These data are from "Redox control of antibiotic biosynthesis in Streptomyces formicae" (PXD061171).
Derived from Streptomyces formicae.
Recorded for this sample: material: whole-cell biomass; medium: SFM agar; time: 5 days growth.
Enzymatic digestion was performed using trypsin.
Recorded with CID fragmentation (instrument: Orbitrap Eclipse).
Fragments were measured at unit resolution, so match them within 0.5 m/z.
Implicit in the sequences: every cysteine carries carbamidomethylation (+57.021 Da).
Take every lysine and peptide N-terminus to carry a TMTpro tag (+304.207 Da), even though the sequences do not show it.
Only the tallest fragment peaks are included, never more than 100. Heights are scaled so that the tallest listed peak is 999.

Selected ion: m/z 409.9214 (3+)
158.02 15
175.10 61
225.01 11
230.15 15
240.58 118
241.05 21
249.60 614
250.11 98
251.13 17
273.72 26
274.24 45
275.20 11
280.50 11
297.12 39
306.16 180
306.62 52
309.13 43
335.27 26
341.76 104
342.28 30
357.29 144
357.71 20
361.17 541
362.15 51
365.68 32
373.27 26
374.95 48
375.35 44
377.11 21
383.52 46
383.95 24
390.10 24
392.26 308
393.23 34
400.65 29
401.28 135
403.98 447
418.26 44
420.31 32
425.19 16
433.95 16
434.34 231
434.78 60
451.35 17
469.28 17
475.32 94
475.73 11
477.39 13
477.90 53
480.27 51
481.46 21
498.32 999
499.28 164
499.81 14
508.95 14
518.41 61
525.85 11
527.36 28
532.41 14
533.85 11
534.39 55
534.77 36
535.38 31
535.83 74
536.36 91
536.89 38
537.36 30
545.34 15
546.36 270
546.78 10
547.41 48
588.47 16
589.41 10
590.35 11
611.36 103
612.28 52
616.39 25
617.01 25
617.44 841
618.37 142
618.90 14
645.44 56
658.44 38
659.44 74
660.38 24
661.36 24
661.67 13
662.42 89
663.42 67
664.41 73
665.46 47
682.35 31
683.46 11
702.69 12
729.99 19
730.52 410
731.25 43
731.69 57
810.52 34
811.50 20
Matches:
  IGAAIHSVR, probability 0.99
Modifications: only the fixed ones
Formula: C48[13C]7H95N15[15N]2O14
Calculated monoisotopic mass: 1226.7420 Da
Precursor error: +0.3 ppm
Share of listed intensity explained: 66%
Backbone bonds with an ion: 8 of 8
Neutral mass: 1226.742 Da
Residues whose order the peaks leave open: none
What each peak is:
ion	m/z
y1	175.10
y2	274.24
y3	361.17
y4	498.32
y4++	249.60
y5	611.36
y5++	306.16
y6	682.35
y6++	341.76
y8	810.52
b1	418.26
b2	475.32
b3	546.36
b4	617.44
b5	730.52
b6++	434.34
b8++	527.36
y4-H2O++	240.58
precursor-H2O+++	403.98
y3 M+1	362.15
y4 M+1	499.28
y5 M+1	612.28
b4 M+1	618.37
y6 M+1	683.46
y8 M+1	811.50